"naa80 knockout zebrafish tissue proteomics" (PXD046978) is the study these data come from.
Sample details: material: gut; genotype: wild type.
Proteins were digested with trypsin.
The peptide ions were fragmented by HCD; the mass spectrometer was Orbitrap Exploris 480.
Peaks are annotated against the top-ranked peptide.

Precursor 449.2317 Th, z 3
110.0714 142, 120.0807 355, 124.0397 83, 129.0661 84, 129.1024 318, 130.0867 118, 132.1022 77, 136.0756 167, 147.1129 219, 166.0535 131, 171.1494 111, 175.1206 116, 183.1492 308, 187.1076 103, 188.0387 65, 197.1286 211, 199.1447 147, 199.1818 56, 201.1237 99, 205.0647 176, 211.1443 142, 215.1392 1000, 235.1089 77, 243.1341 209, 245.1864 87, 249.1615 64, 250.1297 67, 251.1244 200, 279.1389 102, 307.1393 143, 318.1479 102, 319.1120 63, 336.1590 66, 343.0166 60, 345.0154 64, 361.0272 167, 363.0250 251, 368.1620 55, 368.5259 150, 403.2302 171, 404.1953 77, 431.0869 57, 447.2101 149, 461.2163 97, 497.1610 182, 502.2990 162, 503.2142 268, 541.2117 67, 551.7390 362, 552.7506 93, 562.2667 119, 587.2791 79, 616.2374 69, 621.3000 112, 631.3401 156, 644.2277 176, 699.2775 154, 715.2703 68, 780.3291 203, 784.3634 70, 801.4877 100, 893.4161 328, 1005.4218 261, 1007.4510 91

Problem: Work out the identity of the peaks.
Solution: y1-H2O = 129.1024, y1-NH3 = 130.0867, y1 = 147.1129, a2 = 215.1392, b2 = 243.1341, y7^2 = 447.2101, y6 = 780.3291, y7 = 893.4161

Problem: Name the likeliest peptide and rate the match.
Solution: EIPILSDRDC[+57.0215]K
Match probability: 99%

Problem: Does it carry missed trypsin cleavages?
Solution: No cut occurred after R8, so the count is 1.

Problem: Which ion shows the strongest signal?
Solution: The peak at m/z 215.1392 comes from a2, that is, the first 2 residues (EI), charge 1+, minus CO.

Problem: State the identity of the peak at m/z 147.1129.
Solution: The ion at m/z 147.1129 is y1, corresponding to the last residue (K), charge 1+.

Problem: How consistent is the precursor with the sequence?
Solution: Calculation gives m/z 449.2309, hence an error of +1.9 ppm.